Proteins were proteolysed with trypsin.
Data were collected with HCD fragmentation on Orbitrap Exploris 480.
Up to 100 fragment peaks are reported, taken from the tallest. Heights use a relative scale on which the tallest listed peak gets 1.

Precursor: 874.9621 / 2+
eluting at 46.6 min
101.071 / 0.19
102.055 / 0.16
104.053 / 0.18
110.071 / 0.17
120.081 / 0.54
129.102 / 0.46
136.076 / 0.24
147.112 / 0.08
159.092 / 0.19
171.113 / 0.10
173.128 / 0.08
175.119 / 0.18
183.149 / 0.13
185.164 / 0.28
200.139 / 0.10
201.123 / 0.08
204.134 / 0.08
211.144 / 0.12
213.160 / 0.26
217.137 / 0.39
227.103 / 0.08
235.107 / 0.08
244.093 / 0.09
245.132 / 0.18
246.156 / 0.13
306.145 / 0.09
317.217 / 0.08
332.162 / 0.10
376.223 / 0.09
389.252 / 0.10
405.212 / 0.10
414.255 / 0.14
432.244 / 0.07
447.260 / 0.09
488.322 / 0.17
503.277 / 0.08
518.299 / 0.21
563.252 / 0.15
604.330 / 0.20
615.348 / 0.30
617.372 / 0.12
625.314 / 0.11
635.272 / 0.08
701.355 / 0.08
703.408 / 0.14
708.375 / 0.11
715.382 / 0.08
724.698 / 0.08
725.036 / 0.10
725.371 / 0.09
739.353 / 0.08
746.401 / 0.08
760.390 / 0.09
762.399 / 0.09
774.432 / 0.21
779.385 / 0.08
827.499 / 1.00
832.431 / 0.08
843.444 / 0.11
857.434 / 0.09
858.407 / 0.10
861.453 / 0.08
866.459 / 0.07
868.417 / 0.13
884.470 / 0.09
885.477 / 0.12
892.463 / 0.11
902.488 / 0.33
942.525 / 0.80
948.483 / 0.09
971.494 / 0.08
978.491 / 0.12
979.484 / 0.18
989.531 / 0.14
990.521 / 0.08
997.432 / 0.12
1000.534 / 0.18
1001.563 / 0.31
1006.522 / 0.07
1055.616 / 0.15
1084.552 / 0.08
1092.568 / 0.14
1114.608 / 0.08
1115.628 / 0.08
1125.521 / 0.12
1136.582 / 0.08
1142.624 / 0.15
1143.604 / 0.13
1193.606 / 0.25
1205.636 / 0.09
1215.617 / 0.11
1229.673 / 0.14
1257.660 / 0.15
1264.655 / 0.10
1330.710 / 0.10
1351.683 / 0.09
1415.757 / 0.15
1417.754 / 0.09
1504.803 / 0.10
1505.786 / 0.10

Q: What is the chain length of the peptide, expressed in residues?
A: A total of 17 residues.

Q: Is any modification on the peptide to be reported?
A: Nope.

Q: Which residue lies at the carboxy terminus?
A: That is lysine (K).

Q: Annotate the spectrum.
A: 147.11 -> y1 +K, 204.13 -> y2 +G, 317.22 -> y3 +L, 432.24 -> y4 +D, 503.28 -> y5 +A, 604.33 -> y6 +T, 703.41 -> y7 +V, 774.43 -> y8 +A, 902.49 -> y9 +Q, 1001.56 -> y10 +V, 1229.67 -> y12 +DL, 615.35 -> y12^2, 1330.71 -> y13 +T, 1417.75 -> y14 +S, 1504.80 -> y15 +S, 245.13 -> b2 +ML, 332.16 -> b3 +S, 635.27 -> b6 +STD, 129.10 -> y1-18, 884.47 -> y9-18, 885.48 -> y9-17, 217.14 -> a2, 866.46 -> p-17^2, 101.07 -> imm(Q), 104.05 -> imm(M)

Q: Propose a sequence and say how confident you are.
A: MLSSTDLVQAVTADLGK
Assignment confidence: very high, 99%
Other contenders: none found